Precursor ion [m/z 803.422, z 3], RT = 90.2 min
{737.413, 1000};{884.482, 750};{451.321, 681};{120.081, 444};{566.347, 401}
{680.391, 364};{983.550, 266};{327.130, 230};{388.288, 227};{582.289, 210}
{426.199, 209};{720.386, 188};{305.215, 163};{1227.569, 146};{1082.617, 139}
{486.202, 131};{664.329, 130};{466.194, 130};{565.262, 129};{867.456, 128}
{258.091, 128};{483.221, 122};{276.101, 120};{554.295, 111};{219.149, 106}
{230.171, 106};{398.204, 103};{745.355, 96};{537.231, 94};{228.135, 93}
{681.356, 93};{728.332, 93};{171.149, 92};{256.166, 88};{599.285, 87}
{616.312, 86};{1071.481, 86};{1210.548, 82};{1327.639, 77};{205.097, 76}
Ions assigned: 451.321 is y1 | 566.347 is y2 | 680.391 is y3 | 737.413 is y4 | 884.482 is y5 | 983.550 is y6 | 1082.617 is y7 | 276.101 is b3 | 616.312 is b6 | 745.355 is b7 | 1071.481 is b10 | 1227.569 is b12 | 720.386 is y4-NH3 | 867.456 is y5-NH3 | 258.091 is b3-H2O | 486.202 is b5-NH3 | 599.285 is b6-NH3 | 728.332 is b7-NH3 | 1210.548 is b12-NH3 | 205.097 is internal FG | 228.135 is internal LN | 256.166 is internal VGV | 327.130 is internal PDN | 426.199 is internal PDNV | 483.221 is internal PDNVG | 582.289 is internal PDNVGV | 120.081 is Imm-F | 305.215 is intact tag
ID: GMSLNLEPDNVGVVVFGNDK[TMTpro] (0.99)
Modified residues: a TMTpro tag on K20; Monoisotopic mass: 2407.2378 Da; Share of listed intensity explained: 83%

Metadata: Origin (species): Mus musculus. Sample conditions: material: heart. Digest: trypsin. Fragmentation by HCD; spectra measured on Orbitrap Fusion Lumos.